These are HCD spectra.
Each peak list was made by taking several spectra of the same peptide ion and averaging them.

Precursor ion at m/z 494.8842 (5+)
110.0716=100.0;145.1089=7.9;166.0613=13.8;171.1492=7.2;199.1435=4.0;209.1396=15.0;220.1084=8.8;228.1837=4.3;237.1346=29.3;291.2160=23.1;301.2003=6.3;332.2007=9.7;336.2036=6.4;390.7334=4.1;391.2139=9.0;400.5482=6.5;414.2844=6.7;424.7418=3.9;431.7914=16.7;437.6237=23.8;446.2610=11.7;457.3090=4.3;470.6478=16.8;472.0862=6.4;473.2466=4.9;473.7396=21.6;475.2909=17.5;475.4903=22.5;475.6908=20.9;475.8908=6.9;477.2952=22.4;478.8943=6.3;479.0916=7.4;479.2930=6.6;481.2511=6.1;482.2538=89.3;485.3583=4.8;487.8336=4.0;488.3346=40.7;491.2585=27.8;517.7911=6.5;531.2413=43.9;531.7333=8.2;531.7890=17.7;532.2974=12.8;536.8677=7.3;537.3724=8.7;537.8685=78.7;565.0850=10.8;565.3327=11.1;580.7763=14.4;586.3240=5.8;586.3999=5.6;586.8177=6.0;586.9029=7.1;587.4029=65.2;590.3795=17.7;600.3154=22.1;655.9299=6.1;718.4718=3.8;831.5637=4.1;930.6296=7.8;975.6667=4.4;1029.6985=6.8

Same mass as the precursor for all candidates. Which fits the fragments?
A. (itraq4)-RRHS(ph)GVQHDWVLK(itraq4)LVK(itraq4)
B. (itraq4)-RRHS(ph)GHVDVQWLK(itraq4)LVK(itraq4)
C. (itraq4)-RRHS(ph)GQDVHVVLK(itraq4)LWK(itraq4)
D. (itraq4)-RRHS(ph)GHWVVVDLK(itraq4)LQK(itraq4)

Answer: C, (itraq4)-RRHS(ph)GQDVHVVLK(itraq4)LWK(itraq4). How many b and y ions match? 4 for A, 4 for B, 14 for C and 3 for D.

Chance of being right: 0.99
Annotated peaks:
m/z 110.0716: immonium H
m/z 145.1089: tag ion
m/z 171.1492: int VV-CO
m/z 199.1435: int VV
m/z 209.1396: int VH-CO
m/z 237.1346: int VH
m/z 291.2160: y1
m/z 332.2007: b4-H3PO4^2
m/z 336.2036: int VHV
m/z 424.7418: b6-H3PO4^2
m/z 431.7914: y4^2
m/z 437.6237: y8^3
m/z 457.3090: b2
m/z 470.6478: y9^3
m/z 475.2909: parent-H3PO4^5
m/z 475.4903: parent-H3PO4^5 13C
m/z 475.6908: parent-H3PO4^5 13C2
m/z 475.8908: parent-H3PO4^5 13C3
m/z 477.2952: y2
m/z 482.2538: b7-H3PO4^2
m/z 485.3583: int VLK(itraq4)
m/z 488.3346: y5^2
m/z 531.2413: b7^2
m/z 531.7890: b8-H3PO4^2
m/z 532.2974: b8-H3PO4^2 13C
m/z 537.8685: y6^2
m/z 580.7763: b8^2
m/z 587.4029: y7^2
m/z 590.3795: y3
m/z 600.3154: b9-H3PO4^2
m/z 655.9299: y8^2
m/z 975.6667: y5